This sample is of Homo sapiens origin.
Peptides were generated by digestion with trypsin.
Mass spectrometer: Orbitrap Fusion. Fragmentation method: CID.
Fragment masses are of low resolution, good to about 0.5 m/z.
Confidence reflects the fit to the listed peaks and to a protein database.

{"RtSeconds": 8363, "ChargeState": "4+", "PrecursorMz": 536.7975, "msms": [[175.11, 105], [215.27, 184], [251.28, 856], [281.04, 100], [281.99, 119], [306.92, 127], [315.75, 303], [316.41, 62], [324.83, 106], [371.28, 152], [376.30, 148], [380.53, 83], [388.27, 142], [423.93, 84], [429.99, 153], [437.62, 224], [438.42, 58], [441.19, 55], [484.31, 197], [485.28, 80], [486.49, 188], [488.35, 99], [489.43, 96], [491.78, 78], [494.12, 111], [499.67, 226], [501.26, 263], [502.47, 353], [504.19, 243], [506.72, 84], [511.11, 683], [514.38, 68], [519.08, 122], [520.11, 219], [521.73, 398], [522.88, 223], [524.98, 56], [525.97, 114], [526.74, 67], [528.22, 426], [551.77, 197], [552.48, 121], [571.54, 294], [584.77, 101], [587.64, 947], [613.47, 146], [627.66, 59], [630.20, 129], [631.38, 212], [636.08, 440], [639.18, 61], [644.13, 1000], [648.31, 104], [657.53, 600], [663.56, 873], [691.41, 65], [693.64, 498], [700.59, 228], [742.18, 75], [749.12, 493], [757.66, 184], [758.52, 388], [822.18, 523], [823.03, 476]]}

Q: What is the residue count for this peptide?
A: Residue count: 16.

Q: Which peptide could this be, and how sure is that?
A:
1. (tmt)-RDFPEEVAIVEELGRR, 0.99

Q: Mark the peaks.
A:
- y_1, 175.11
- y_3, 388.27
- y_7++, 429.99
- y_8++, 486.49
- y_9++, 521.73
- y_10++, 571.54
- y_11++, 636.08
- y_12++, 700.59
- y_13++, 749.12
- b_3, 648.31
- b_6++, 502.47
- b_7++, 551.77
- b_8++, 587.64
- b_9++, 644.13
- b_10++, 693.64
- b_15+++, 657.53
- y_12-H2O++, 691.41
- b_3-NH3, 631.38
- b_2++ or y_4++, 251.28
- b_3++ or y_8+++, 324.83
- b_2-NH3 or y_4-NH3, 484.31
- y_4 or b_2, 501.26
- b_12++ or y_14++, 822.18

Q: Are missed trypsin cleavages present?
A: Yes; the enzyme missed 2, after R1 and R15.